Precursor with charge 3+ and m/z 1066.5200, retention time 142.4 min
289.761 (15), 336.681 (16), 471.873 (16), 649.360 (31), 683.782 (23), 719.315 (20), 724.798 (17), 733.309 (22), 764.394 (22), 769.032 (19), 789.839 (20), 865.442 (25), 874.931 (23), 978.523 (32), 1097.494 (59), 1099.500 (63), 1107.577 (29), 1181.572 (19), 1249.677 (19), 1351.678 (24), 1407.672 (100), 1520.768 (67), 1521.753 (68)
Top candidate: YSEAEDENRGTNVLVIGNEELTDFEVVR
Certainty: probable, 90%
Theoretical neutral mass: 3196.5160 Da
Precursor mass error: +6.9 ppm
Intensity explained: 52%
Bonds covered: 10 of 27
Protein match: Apyrase apy-1 (apy-1, Q19202)
Residues: 258-285
Species: Caenorhabditis elegans
Measured neutral mass: 3196.538 Da
Fragment assignments: 649.36 y5; 764.39 y6 +D; 865.44 y7 +T; 978.52 y8 +L; 1107.58 y9 +E; 1407.67 y12 +GNE; 1520.77 y13 +I; 683.78 b12^2+; 733.31 b13^2+ +V; 789.84 b14^2+ +L; 724.80 b13-17^2+

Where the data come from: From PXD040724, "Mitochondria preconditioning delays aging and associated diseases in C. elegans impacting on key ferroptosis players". The material is from Caenorhabditis elegans. Conditions of this sample: material: whole worms; extract: tryptic digest of worm lysate. The digesting enzyme was trypsin. Instrument for these spectra: Q Exactive.